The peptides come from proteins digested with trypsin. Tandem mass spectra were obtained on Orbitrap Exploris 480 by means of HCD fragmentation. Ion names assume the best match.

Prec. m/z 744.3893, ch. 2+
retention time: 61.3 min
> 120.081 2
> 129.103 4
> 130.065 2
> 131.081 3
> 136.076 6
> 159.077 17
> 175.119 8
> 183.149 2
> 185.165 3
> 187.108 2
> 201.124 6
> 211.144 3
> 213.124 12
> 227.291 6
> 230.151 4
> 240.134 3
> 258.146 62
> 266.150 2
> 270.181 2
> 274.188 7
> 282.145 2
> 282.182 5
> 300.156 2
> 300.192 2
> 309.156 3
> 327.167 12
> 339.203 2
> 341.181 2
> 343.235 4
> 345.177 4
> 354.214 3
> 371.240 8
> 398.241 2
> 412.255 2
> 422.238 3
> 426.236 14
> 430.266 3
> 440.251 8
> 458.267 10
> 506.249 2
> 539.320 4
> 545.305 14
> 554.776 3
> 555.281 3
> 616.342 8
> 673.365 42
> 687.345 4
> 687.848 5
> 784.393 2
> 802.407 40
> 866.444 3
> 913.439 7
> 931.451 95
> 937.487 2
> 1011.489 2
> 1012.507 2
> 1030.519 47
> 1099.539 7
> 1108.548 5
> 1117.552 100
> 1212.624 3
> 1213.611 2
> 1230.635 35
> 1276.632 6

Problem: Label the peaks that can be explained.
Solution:
  175.119 y1 +R
  274.188 y2 +V
  371.240 y3 +P
  545.305 y5 +SS
  616.342 y6 +A
  673.365 y7 +G
  802.407 y8 +E
  931.451 y9 +E
  1230.635 y12 +LSV
  159.077 b2 +TG
  258.146 b3 +V
  458.267 b5 +LS
  354.214 y3-NH3
  784.393 y8-H2O
  913.439 y9-H2O
  1212.624 y12-H2O
  1213.611 y12-NH3
  240.134 b3-H2O
  440.251 b5-H2O
  539.320 b6-H2O
  1012.507 b11-H2O
  1099.539 b12-H2O
  131.081 a2
  230.151 a3
  430.266 a5
  187.108 internal SV
  201.124 internal LS
  270.181 internal GVL
  282.182 internal VLS-H2O
  300.192 internal VLS

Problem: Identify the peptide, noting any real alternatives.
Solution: TGVLSVEEGASSPVR (prob. 99%)

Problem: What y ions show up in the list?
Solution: y1, y2, y3, y5, y6, y7, y8, y9 and y12.

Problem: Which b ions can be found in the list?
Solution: b2, b3 and b5.

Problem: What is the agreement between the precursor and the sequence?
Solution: Theory gives m/z 744.3886; the error is then +0.9 ppm.

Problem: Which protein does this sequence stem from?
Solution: (+)-neomenthol dehydrogenase (SDR1, Q9M2E2), residues 259 to 273 (shared; other genes: 4).